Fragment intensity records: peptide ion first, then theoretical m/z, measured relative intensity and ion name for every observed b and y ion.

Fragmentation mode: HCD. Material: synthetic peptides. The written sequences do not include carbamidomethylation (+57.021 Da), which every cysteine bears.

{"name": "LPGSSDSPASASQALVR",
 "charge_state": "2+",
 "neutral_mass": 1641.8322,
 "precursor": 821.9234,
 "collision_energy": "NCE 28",
 "mz": [175.119, 211.144, 268.166, 274.187, 355.198, 387.271, 442.230, 458.309, 500.283, 557.257, 586.367, 644.289, 673.399, 716.855, 744.436, 765.381, 812.378, 831.468, 902.505, 970.448, 999.558, 1086.590, 1201.617, 1288.649, 1375.681, 1432.703],
 "rel": [60, 50, 30, 30, 50, 30, 20, 30, 30, 120, 30, 100, 80, 20, 60, 999, 30, 100, 40, 10, 450, 240, 80, 80, 30, 100],
 "label": ["y1", "b2", "b3", "y2", "b4", "y3", "b5", "y4", "y10²⁺", "b6", "y5", "b7", "y6", "y15²⁺", "y7", "y16²⁺", "b9", "y8", "y9", "b11", "y10", "y11", "y12", "y13", "y14", "y15"]}

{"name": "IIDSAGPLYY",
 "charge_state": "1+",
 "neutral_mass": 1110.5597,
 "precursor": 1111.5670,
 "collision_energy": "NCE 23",
 "mz": [345.145, 429.234, 500.271, 555.281, 557.293, 612.303, 654.346, 683.340, 767.430, 770.372, 885.399, 930.493],
 "rel": [100, 20, 80, 909, 150, 889, 160, 170, 649, 130, 120, 999],
 "label": ["y2", "b4", "b5", "y4", "b6", "y5", "b7", "y6", "b8", "y7", "y8", "b9"]}

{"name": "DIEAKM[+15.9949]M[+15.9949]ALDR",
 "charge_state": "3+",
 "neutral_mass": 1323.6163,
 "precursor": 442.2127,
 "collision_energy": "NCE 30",
 "mz": [175.119, 229.118, 290.146, 403.230, 448.720, 474.267, 484.239, 548.760, 621.302, 704.328, 768.338],
 "rel": [904, 619, 357, 404, 476, 571, 738, 666, 333, 999, 380],
 "label": ["y1", "b2", "y2", "y3", "y7²⁺", "y4", "y8²⁺", "y9²⁺", "y5", "b6", "y6"]}

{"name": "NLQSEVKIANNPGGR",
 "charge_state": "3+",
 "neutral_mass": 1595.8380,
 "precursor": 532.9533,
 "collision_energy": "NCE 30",
 "mz": [175.119, 193.611, 228.134, 289.162, 356.193, 386.215, 443.225, 463.762, 500.258, 513.296, 577.817, 614.300, 621.333, 671.336, 685.363, 741.905, 798.422, 799.431, 926.517, 1025.585],
 "rel": [10, 80, 210, 40, 120, 360, 10, 170, 100, 210, 80, 180, 699, 10, 999, 40, 340, 120, 140, 50],
 "label": ["y1", "y4²⁺", "b2", "y3", "b3", "y4", "b4", "y9²⁺", "y5", "y10²⁺", "y11²⁺", "y6", "y12²⁺", "b6", "y13²⁺", "y14²⁺", "y8", "b7", "y9", "y10"]}

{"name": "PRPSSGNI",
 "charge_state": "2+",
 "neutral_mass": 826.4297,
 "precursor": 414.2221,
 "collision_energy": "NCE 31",
 "mz": [132.102, 219.627, 246.145, 254.161, 263.143, 291.653, 348.675, 438.246, 477.230, 525.278, 574.283, 582.299, 696.342, 730.384],
 "rel": [310, 20, 50, 719, 40, 90, 120, 90, 10, 110, 90, 689, 999, 50],
 "label": ["y1", "b4²⁺", "y2", "b2", "b5²⁺", "b6²⁺", "b7²⁺", "b4", "y5", "b5", "y6", "b6", "b7", "y7"]}